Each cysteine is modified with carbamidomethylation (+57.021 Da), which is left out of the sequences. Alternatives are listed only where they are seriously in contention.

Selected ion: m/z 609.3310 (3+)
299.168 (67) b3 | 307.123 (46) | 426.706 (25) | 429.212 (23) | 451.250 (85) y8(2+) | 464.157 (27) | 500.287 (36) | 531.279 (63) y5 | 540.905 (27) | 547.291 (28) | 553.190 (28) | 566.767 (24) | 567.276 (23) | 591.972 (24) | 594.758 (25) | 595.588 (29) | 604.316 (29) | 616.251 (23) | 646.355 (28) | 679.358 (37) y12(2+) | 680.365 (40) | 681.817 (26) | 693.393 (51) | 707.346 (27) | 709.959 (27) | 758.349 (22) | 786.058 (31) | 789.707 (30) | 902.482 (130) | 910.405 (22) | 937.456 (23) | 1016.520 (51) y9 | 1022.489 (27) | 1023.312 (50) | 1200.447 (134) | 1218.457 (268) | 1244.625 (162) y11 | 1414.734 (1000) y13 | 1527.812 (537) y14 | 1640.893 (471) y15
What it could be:
1) GQLIGLLDDVRDAEGVR [0.99]
Elemental formula: C77H132N24O27 | Share of listed intensity explained: 65% | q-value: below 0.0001 | From protein: Heat-inducible transcription repressor HrcA (hrcA, B8GXP3) | Location: 279-295 | Protein's organism: Caulobacter vibrioides

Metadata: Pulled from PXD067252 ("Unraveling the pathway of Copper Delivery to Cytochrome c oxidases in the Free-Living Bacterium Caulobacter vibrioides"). Organism of origin: Caulobacter vibrioides NA1000. The sample: strain: NA1000; material: whole cells. The digestion used trypsin. Mass spectrometer used: timsTOF Pro.